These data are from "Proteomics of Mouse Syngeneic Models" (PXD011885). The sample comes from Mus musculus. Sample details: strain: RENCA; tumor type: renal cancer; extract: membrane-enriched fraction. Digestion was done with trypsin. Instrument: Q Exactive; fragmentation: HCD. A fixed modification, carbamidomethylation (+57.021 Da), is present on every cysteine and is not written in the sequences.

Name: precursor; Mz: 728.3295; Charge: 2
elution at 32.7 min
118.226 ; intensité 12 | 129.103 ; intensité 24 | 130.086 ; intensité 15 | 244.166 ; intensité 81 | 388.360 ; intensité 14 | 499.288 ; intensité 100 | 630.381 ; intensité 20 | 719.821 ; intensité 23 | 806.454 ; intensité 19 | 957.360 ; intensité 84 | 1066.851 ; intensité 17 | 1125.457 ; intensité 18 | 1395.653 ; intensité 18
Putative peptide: CNCQSHGIPASPK
Estimated probability: 90%
Modifications: only the fixed ones
Elemental formula: C58H94N20O20S2
Precursor error: +3.4 ppm
Cleavages seen: 4 of 12
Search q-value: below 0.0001
Protein's organism: Mus musculus
Measured neutral mass: 1454.644 Da
Stretches of unproven order: C1-S5, H6-I8, P9-A10, P12-K13
Annotation: 499.288 [y5], 957.360 [b8], 244.166 [y2], 129.103 [y1-H2O], 719.821 [p-NH3²⁺], 806.454 [y8], 1125.457 [b10], 130.086 [y1-NH3]